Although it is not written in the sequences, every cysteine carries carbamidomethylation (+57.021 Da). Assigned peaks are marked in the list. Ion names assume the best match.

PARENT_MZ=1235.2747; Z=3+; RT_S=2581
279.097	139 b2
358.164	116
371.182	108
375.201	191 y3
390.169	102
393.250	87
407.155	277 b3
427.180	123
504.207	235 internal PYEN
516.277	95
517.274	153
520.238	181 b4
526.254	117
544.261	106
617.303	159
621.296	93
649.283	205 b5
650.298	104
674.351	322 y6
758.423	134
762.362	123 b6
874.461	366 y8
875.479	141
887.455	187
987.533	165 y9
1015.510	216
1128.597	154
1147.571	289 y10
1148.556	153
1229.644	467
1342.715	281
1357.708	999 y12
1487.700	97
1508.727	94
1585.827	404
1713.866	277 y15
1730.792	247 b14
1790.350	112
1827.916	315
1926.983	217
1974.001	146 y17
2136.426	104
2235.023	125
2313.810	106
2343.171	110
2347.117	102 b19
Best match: DYQLEIVENEHVNFPYENIPICISIGEINNK
Confidence in the match: 90%
Theoretical neutral mass: 3702.7876 Da; Backbone bonds with an ion: 13 of 30; Precursor neutral mass: 3702.802 Da; Residues whose order the peaks leave open: D1-Y2, V7-F14, P15-Y16, E17-I19, P20-I21, S24-I25, G26-I28, N29-K31

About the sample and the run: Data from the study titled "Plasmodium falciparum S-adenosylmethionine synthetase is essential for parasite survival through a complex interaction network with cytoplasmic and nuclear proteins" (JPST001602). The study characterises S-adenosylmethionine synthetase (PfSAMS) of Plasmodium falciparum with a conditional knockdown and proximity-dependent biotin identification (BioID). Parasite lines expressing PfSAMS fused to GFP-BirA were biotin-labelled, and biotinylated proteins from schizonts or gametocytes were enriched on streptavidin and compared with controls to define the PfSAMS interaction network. Sample conditions: organism: Plasmodium falciparum; strain: NF54; extract: streptavidin pull-down of biotinylated proteins; method: nanoLC-MS/MS Orbitrap Exploris 480 DDA positive mode. Protease used: trypsin. The experiment used HCD for fragmentation.